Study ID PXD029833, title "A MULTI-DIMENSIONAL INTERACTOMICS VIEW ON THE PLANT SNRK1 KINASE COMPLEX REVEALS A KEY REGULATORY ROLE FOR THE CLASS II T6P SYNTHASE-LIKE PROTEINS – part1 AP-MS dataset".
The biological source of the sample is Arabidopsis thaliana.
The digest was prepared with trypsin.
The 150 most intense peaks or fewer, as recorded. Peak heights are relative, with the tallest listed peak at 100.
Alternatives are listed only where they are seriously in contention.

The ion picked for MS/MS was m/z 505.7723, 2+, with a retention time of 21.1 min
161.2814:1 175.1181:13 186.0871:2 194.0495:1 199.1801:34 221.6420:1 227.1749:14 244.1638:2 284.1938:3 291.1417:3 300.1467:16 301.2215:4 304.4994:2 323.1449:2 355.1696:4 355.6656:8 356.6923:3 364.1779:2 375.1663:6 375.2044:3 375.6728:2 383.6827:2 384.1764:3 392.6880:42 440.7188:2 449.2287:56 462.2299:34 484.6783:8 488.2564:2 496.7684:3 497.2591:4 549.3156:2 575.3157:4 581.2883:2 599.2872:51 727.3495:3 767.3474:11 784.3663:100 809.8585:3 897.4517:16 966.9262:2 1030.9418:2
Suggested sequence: LLGQHSAER
Conf.: 0.99
PTMs: none; Formula: C42H71N15O14; Monoisotopic mass: 1009.5305 Da; Explained intensity: 91%; Backbone bonds with an ion: 7 of 8; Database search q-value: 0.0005; Order not fixed by the main ion series: A7-E8
Fragment annotation:
y7 784.3663
y8^2 449.2287
y5 599.2872
y7^2 392.6880
y4 462.2299
a2 199.1801
y8 897.4517
y5^2 300.1467
b2 227.1749
y1 175.1181
y7-NH3 767.3474
y6-NH3^2 355.6656
y6-H2O^2 355.1696
precursor-NH3^2 497.2591
y5-H2O^2 291.1417
y6 727.3495
y7-NH3^2 384.1764
b3 284.1938
precursor-H2O^2 496.7684
y3 375.2044
y8-NH3^2 440.7188
int. GQH 323.1449
b5 549.3156
y7-H2O^2 383.6827
y6^2 364.1779
int. GQ 186.0871